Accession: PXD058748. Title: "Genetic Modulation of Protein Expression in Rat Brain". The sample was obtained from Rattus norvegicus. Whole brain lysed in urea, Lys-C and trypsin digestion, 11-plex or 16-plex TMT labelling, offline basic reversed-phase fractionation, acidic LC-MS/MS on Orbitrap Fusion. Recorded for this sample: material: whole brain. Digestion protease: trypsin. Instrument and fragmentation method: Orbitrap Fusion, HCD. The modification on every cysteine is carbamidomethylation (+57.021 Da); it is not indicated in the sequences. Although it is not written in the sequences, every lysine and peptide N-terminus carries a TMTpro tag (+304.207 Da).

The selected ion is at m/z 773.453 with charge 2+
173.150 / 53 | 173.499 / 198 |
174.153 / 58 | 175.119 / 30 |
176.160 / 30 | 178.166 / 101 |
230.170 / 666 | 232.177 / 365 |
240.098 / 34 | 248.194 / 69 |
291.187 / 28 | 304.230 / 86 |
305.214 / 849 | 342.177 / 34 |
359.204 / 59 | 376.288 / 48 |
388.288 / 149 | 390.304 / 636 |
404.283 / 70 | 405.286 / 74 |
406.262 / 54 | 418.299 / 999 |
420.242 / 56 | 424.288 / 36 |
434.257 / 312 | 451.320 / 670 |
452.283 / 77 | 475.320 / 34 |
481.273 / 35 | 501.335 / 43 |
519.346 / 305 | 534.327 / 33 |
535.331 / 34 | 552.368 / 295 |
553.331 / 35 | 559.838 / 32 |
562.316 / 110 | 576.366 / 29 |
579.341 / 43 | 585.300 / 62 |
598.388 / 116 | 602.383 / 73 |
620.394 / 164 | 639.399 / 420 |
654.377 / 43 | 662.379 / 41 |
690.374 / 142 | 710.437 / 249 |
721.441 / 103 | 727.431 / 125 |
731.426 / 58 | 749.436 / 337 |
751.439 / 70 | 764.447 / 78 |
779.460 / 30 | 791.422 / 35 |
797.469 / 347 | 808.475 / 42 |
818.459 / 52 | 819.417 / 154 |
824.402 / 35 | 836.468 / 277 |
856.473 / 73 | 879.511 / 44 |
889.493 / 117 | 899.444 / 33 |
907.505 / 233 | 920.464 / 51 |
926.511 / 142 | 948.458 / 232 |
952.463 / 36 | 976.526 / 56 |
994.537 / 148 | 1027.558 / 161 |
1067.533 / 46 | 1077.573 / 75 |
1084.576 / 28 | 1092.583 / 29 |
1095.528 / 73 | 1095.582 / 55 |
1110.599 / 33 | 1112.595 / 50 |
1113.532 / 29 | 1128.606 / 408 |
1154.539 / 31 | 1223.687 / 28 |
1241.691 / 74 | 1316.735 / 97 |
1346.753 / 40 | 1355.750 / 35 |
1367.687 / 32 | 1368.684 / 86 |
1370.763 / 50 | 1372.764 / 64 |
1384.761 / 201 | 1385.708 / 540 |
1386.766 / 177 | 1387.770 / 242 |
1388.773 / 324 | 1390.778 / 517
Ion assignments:
305.214 tag ion
390.304 a1
418.299 b1
451.320 y1
501.335 b2-H2O
519.346 b2
552.368 y2
602.383 b3-H2O
620.394 b3
639.399 y3
710.437 y4
721.441 a4
731.426 b4-H2O
749.436 b4
764.447 precursor-H2O++
779.460 y5-H2O
797.469 y5
808.475 a5
818.459 b5-H2O
836.468 b5
879.511 a6
889.493 b6-H2O
907.505 b6
926.511 y6
976.526 b7-H2O
994.537 b7
1027.558 y7
1077.573 b8-H2O
1095.582 b8
1110.599 y8-H2O
1128.606 y8
Leading candidate: ITTESASTK
Chance of being right: 99%
Alternative assignments: n/a
PTMs: only the fixed ones
Chemical formula: C54[13C]14H118N12[15N]4O23
Theoretical neutral mass: 1544.8907 Da
Backbone bonds with an ion: 8 of 8
Precursor neutral mass: 1544.891 Da
Stretches of unproven order: none
Further peaks fit a co-eluting peptide: EQQEEFK/2 at m/z 773.42, with b2 562.316, y2 598.388, b3 690.374, y3 727.431, b4 819.417, y4 856.473, b5 948.458, b6 1095.528, y6 1112.595